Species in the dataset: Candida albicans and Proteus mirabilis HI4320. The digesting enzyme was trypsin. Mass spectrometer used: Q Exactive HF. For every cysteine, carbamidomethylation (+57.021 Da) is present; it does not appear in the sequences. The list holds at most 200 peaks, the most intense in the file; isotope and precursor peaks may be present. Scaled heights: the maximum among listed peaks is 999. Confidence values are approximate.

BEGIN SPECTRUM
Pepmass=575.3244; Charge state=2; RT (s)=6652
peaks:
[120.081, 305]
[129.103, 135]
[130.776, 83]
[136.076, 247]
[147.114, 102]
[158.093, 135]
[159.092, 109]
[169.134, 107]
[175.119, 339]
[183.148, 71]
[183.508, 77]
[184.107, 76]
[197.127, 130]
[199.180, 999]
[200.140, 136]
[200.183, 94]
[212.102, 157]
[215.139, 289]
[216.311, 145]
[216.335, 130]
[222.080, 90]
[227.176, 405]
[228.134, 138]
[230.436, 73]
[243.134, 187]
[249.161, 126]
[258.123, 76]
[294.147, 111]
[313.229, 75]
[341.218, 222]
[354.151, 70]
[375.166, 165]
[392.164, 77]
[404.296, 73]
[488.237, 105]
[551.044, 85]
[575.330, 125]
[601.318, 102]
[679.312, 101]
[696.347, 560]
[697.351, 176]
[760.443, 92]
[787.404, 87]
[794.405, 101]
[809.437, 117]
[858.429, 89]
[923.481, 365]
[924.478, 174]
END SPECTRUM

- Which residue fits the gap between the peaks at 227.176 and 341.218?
  The match is asparagine (N): gap 114.042, residue mass 114.043.

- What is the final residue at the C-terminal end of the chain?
  That is arginine (R).

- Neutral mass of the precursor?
  In daltons, 1148.634, from (m/z − 1.00728) × 2.

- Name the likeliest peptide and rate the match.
  IINLPNYFR
Match probability: 0.99
Could also be: n/a

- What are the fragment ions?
  - 120.081: immonium F
- 136.076: immonium Y
- 158.093: y1-NH3
- 175.119: y1
- 184.107: int(PN-CO)
- 199.180: a2
- 200.140: int(IN-CO)
- 200.183: a2 13C
- 212.102: int(PN)
- 227.176: b2
- 228.134: int(IN)
- 341.218: b3
- 375.166: int(PNY)
- 696.347: y5
- 697.351: y5 13C
- 809.437: y6
- 923.481: y7
- 924.478: y7 13C

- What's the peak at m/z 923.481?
  m/z 923.481 = y7; the last 7 residues (NLPNYFR), charge 1+.